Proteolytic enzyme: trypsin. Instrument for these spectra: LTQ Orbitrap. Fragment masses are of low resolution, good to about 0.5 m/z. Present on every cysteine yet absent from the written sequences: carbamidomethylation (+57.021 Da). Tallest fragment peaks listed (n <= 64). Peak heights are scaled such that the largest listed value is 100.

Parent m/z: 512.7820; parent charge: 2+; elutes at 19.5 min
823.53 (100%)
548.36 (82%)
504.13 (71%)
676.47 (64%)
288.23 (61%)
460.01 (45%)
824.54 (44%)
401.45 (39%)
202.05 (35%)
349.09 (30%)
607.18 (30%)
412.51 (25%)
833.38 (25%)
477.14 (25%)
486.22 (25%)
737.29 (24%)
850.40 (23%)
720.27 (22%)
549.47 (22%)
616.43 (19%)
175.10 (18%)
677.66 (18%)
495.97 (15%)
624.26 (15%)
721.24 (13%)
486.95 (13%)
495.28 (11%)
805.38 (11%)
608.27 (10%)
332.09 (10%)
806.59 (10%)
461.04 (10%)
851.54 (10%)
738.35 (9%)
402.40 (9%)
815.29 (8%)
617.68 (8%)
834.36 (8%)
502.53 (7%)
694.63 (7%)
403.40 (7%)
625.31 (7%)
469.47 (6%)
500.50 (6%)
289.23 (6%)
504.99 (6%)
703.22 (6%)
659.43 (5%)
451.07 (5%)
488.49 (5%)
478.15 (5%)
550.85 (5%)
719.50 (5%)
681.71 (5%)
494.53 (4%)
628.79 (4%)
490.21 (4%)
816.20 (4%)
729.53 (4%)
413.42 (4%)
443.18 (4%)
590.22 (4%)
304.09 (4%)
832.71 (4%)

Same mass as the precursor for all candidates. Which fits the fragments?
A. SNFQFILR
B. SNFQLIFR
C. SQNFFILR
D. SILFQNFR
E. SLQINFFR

Option A.

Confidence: 0.99
Ions assigned:
| m/z | ion |
|---|---|
| 175.10 | y1 |
| 202.05 | b2 |
| 288.23 | y2 |
| 332.09 | b3-NH3 |
| 349.09 | b3 |
| 401.45 | y3 |
| 402.40 | y3 isotope |
| 412.51 | y6++ |
| 477.14 | b4 |
| 478.15 | b4 isotope |
| 504.13 | precursor-H2O++ |
| 548.36 | y4 |
| 549.47 | y4 isotope |
| 607.18 | b5-NH3 |
| 608.27 | b5-NH3 isotope |
| 624.26 | b5 |
| 625.31 | b5 isotope |
| 659.43 | y5-NH3 |
| 676.47 | y5 |
| 677.66 | y5 isotope |
| 720.27 | b6-NH3 |
| 721.24 | b6-NH3 isotope |
| 737.29 | b6 |
| 738.35 | b6 isotope |
| 823.53 | y6 |
| 824.54 | y6 isotope |
| 833.38 | b7-NH3 |
| 834.36 | b7-NH3 isotope |
| 850.40 | b7 |
| 851.54 | b7 isotope |